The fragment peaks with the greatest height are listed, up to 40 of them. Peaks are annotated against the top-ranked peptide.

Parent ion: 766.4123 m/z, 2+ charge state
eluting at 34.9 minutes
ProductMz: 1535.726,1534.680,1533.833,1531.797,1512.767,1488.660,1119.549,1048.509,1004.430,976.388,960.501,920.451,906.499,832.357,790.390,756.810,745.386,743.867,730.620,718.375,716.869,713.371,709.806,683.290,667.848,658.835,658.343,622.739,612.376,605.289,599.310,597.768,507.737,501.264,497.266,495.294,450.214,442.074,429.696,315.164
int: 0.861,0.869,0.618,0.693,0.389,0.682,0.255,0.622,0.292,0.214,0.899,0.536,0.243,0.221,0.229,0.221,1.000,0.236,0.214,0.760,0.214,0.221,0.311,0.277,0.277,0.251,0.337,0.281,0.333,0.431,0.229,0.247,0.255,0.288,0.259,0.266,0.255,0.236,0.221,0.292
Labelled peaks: 920.451 = y8+, 1048.509 = y9+, 1119.549 = y10+, 716.869 = y13++, 612.376 = b6+, 658.343 = y12-H2O++, 658.835 = y12-NH3++
Proposed sequence: VVTLAQSSPTLEMR, 0.90
PTMs: none
Elemental formula: C65H114N18O22S
Calculated monoisotopic mass: 1530.8076 Da
Mass error: +1.6 ppm
Backbone bonds with an ion: 4 of 13
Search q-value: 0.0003
Protein: Arginine N-succinyltransferase, beta chain (CCNA_01678, A0A0H3CA03)
Protein's organism: Caulobacter vibrioides
Measured neutral mass: 1530.810 Da
Order taken from the database: V2-L4, S7-R14

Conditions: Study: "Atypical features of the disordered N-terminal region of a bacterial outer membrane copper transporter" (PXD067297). The material is from Caulobacter vibrioides NA1000. The sample: strain: NA1000; medium: PYE. The proteins were cleaved with trypsin. The mass spectrometer was timsTOF Pro.